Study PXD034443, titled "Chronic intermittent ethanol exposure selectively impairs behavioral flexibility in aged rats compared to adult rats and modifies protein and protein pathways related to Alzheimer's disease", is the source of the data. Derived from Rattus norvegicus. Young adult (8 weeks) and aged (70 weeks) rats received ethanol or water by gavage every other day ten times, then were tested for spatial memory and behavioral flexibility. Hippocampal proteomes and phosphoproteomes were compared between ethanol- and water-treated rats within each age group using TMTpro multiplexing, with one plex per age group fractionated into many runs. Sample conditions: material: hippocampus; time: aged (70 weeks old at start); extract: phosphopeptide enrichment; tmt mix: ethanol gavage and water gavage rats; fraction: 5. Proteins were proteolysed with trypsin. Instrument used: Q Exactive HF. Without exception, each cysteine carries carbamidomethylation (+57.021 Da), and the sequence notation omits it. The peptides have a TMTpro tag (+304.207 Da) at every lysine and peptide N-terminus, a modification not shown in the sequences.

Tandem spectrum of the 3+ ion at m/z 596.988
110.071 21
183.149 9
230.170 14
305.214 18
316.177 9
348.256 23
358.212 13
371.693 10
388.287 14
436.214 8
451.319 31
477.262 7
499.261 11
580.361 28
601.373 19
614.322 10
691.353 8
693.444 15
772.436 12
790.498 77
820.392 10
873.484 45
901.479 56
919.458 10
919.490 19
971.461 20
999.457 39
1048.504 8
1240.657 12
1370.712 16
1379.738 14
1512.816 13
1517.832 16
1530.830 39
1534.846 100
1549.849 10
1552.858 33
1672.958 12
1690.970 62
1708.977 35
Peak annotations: 451.319 (y1 +K); 580.361 (y2 +E); 693.444 (y3 +L); 790.498 (y4 +P); 999.457 (b6); 601.373 (b3-H3PO4); 358.212 (b4-H3PO4++); 772.436 (b5-H3PO4); 901.479 (b6-H3PO4); 1240.657 (b9-H3PO4); 971.461 (a6); 305.214 (cleaved tag)
First choice: RAS(ph)NGEPLEK (almost certain)
Chemical formula: C61[13C]14H128N17[15N]4O26P
Calculated monoisotopic mass: 1787.9428 Da
Share of listed intensity explained: 37%
Backbone bonds with an ion: 4 of 9
Source protein: Migration and invasion enhancer 1 (Mien1, D3ZSU7)
Position in protein: 95-104